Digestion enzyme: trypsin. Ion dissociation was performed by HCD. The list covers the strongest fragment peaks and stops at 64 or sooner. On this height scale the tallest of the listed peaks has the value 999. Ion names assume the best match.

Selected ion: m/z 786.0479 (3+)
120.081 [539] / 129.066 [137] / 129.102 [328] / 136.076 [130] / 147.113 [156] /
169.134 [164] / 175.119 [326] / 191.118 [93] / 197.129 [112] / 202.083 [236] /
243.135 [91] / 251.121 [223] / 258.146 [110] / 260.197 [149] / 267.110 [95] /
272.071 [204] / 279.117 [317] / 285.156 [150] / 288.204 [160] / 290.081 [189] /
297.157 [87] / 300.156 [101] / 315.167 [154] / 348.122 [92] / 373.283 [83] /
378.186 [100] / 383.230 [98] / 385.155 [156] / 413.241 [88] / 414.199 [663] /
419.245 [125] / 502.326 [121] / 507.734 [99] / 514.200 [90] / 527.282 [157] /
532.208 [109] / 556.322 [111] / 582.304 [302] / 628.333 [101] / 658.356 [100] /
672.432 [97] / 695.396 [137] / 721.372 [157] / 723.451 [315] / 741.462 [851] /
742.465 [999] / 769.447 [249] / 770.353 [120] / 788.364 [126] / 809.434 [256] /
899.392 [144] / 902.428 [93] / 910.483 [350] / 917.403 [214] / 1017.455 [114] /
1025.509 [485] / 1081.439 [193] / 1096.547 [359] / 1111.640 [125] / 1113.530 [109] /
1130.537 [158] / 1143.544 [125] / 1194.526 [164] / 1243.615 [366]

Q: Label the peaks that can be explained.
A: 175.12: y1; 288.20: y2; 419.25: y3; 582.30: y4; 695.40: y5; 809.43: y6; 910.48: y7; 1025.51: y8; 1096.55: y9; 1243.62: y10; 290.08: b2; 532.21: b4; 788.36: b6; 917.40: b7; 507.73: b8^2+; 1113.53: b9; 272.07: b2-18; 385.16: b3-18; 514.20: b4-18; 770.35: b6-18; 899.39: b7-18; 120.08: immonium F; 136.08: immonium Y

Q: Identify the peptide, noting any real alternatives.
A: EC[Carbamidomethyl]LEKQEPVFADTNIYMLR
Match probability: 99%

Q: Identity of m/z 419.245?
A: m/z 419.245 represents y3, namely the last 3 residues (MLR), charge 1+.